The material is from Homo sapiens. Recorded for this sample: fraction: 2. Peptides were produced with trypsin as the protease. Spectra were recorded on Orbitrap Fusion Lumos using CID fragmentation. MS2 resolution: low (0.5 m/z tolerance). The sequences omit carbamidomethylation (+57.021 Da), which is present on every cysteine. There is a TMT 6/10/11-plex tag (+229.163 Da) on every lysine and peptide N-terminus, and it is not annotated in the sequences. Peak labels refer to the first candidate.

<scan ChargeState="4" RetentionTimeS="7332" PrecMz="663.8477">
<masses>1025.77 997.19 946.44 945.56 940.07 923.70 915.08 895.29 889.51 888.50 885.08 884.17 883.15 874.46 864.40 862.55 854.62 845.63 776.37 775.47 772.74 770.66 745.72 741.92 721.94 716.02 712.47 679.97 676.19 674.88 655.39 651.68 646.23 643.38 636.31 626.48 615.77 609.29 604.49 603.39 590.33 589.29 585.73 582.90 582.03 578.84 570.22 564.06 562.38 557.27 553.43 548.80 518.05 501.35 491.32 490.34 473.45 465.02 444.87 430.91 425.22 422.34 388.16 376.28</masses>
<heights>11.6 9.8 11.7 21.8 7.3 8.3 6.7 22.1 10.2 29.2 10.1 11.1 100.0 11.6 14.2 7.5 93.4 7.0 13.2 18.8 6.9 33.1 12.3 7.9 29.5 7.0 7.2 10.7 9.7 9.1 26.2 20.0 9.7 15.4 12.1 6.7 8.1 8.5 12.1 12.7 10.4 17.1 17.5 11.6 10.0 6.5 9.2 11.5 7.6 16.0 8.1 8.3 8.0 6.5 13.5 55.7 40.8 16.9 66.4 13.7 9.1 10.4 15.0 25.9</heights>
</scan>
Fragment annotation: y1 at 376.28, y2 at 490.34, y3 at 603.39, y6 at 864.40, y12^2 at 741.92, y13^2 at 770.66, y15^2 at 854.62, y16^2 at 883.15, b6 at 775.47, b7 at 888.50, b7^2 at 444.87, b8 at 945.56, b8^2 at 473.45, b11^2 at 585.73, b13^2 at 679.97, b18^2 at 923.70, b19^2 at 997.19, y15-18^2 at 845.63, b5-18 or y4-17 at 643.38, y2 M+1 at 491.32, b7 M+1 at 889.51, b8 M+1 at 946.44
Peptide call: GIGM[+15.9949]GNIGPAGMGMEGIGFGINK
Confidence in the match: firm
Calculated monoisotopic mass: 2651.3639 Da
Mass error: -0.8 ppm
Explained intensity: 56%
Bonds covered: 12 of 22
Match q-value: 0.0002
Protein: Heterogeneous nuclear ribonucleoprotein M (HNRNPM, P52272)
Location: 323-345
Residues whose order the peaks leave open: G1-N6, P9-A10, M12-G13, M14-I17